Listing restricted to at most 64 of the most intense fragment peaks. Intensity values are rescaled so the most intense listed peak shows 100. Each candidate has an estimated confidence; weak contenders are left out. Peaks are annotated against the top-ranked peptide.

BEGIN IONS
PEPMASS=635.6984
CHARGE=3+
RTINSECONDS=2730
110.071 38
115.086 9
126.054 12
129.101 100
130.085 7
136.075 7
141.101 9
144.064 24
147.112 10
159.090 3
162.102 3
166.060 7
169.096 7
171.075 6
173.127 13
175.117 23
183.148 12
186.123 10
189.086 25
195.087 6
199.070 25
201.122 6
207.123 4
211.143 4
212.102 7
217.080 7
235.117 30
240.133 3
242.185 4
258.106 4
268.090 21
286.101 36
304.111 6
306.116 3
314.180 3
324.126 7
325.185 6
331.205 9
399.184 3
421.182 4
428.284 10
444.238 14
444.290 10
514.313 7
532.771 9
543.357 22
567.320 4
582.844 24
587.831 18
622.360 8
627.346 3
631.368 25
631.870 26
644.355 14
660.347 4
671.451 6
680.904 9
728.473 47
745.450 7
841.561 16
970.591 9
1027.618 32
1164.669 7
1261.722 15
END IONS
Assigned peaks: y1 +R = 175.117; y3 +GV = 331.205; y4 +I = 444.290; y5 +V = 543.357; y6 +K = 671.451; y7 +G = 728.473; y8 +I = 841.561; y9 +E = 970.591; y10 +G = 1027.618; y10(2+) = 514.313; y11 +H = 1164.669; y11(2+) = 582.844; y12 +P = 1261.722; y12(2+) = 631.368; y13(2+) +V = 680.904; b2 +DT = 217.080; b3 +S = 304.111; b6 +LKV = 644.355; b10(2+) = 532.771; y3-NH3 = 314.180; y12-H2O(2+) = 622.360; b2-H2O = 199.070; b3-H2O = 286.101; b4-H2O = 399.184; a2 = 189.086; int SL-CO = 173.127; int GK = 186.123; int HG = 195.087; int SL = 201.122; int PH-CO = 207.123; int PH = 235.117; int LK = 242.185; int HGE-H2O = 306.116; int HGE = 324.126; int PHGE = 421.182; int SLKV = 428.284; imm. H = 110.071; y12(2+) iso1 = 631.870
Possible identities:
  DTSLKVPHGEIGKVIGVR (confidence 99%)
Modified residues: none | Formula: C84H145N25O25 | Mass error: -5.8 ppm | Matched intensity: 64% | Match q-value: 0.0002 | From protein: DNA-directed RNA polymerase subunit beta (rpoB, Q9L0L0) | Location: 820-837 | Measured neutral mass: 1904.073 Da

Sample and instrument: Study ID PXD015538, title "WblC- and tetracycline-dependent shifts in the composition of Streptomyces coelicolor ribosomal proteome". Origin (species): Streptomyces coelicolor A3(2). The sample: strain: A3(2); material: 70S ribosome fraction; genotype: wild type; treatment: untreated. The protein sample was treated with trypsin for digestion. Instrument: Q Exactive (fragmentation by HCD).